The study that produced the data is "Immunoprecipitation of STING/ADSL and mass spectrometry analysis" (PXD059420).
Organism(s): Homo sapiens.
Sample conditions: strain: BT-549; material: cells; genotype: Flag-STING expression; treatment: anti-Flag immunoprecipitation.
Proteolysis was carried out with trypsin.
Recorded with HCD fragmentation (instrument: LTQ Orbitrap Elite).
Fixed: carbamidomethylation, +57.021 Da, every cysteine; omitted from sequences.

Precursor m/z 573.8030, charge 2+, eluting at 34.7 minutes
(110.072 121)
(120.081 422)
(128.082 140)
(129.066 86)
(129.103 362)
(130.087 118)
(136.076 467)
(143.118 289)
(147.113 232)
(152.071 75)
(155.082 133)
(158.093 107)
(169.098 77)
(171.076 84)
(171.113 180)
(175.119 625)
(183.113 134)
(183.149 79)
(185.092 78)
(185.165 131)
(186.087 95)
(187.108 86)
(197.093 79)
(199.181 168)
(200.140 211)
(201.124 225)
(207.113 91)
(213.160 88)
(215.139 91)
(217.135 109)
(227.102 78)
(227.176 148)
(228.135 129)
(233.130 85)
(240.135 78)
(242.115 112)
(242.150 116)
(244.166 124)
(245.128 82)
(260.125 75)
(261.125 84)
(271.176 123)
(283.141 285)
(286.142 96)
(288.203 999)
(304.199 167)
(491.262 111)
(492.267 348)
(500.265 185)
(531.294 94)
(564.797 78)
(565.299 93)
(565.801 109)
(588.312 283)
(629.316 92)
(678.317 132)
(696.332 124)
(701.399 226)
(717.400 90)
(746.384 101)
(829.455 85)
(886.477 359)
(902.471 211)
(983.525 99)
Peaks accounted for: 120.081 = immonium F, 158.093 = y1-NH3, 175.119 = y1, 233.130 = a2, 261.125 = b2, 271.176 = y2-NH3, 288.203 = y2, 491.262 = y9-H2O 2+, 500.265 = y9 2+, 564.797 = prec-H2O 2+, 565.299 = prec-H2O 2+ 13C, 565.801 = prec-H2O 2+ 13C2, 588.312 = y5, 701.399 = y6, 829.455 = y7, 886.477 = y8
Peptide candidates: {"FP[Oxidation]GQLNADLR": "65%"}